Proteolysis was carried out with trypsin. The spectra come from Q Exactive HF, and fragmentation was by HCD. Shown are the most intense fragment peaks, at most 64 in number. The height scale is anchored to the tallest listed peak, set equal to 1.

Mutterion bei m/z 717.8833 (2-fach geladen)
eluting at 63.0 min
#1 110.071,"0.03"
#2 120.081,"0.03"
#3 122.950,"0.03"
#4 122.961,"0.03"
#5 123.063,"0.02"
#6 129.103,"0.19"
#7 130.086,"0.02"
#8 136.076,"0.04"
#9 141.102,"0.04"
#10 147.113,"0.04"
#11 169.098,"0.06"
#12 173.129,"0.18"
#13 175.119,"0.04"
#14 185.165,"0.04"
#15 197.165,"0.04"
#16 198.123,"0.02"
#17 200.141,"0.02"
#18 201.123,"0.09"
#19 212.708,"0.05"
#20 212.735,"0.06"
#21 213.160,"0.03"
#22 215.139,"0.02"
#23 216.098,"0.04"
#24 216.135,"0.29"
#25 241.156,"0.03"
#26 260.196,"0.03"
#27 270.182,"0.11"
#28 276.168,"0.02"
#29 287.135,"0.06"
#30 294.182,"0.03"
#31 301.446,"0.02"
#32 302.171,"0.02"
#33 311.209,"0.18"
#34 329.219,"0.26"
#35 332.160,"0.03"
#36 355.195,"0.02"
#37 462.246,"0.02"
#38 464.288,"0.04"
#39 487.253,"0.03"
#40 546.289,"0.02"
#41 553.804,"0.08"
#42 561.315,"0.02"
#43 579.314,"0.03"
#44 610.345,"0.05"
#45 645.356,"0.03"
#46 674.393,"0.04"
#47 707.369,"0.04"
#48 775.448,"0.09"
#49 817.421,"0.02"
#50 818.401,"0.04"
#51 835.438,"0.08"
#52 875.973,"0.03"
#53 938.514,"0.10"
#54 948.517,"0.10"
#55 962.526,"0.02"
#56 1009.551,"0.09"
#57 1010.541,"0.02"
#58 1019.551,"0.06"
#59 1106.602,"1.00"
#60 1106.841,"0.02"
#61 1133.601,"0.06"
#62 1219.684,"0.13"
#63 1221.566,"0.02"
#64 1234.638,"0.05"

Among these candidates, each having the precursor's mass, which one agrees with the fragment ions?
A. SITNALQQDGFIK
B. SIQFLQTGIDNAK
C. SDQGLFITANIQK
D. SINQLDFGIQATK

A; SITNALQQDGFIK.

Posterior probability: 99%
What each peak is: y1 at 147.113, y2 at 260.196, y4 at 464.288, y5 at 579.314, y6 at 707.369, y7 at 835.438, y8 at 948.517, y9 at 1019.551, y10 at 1133.601, y11 at 1234.638, b2 at 201.123, b3 at 302.171, b5 at 487.253, y1-H2O at 129.103, y1-NH3 at 130.086, y7-H2O at 817.421, y7-NH3 at 818.401, a2 at 173.129, internal TNA at 287.135, Imm-F at 120.081